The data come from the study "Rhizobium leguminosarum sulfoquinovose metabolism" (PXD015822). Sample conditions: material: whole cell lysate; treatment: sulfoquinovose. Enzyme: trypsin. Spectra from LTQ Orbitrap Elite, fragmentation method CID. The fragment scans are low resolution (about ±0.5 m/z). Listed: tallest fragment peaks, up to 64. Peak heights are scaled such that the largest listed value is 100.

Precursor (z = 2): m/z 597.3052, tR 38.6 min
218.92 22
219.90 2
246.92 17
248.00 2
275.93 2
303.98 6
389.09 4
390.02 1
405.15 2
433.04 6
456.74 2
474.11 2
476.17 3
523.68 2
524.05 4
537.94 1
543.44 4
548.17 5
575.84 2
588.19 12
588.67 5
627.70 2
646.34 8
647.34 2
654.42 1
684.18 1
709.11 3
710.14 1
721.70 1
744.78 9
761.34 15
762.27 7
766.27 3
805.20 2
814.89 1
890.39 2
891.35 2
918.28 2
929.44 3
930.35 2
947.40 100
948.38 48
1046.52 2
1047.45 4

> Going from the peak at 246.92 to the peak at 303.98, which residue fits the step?
Observed 57.06, residue mass 57.02, matched to glycine (G).

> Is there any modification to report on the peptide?
None to report.

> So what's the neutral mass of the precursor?
1192.596 Da, which is the difference m/z − 1.00728 multiplied by 2.

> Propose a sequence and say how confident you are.
1. FVGEDGTVIEK (99%)

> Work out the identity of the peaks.
218.92 -> a2; 246.92 -> b2; 303.98 -> b3; 389.09 -> y3; 390.02 -> y3 isotope; 405.15 -> a4; 433.04 -> b4; 523.68 -> y10^2; 548.17 -> b5; 588.19 -> precursor-H2O^2; 646.34 -> y6; 647.34 -> y6 isotope; 761.34 -> y7; 762.27 -> y7 isotope; 805.20 -> b8; 918.28 -> b9; 929.44 -> y9-H2O; 947.40 -> y9; 948.38 -> y9 isotope; 1047.45 -> b10

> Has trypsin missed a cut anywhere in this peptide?
None present.

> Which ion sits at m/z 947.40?
What appears at m/z 947.40 is y9, namely the last 9 residues (GEDGTVIEK), charge 1+.

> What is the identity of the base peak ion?
Assignment for m/z 947.40: y9, i.e. the last 9 residues (GEDGTVIEK), charge 1+.

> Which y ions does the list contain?
y3, y6, y7, y9 and y10.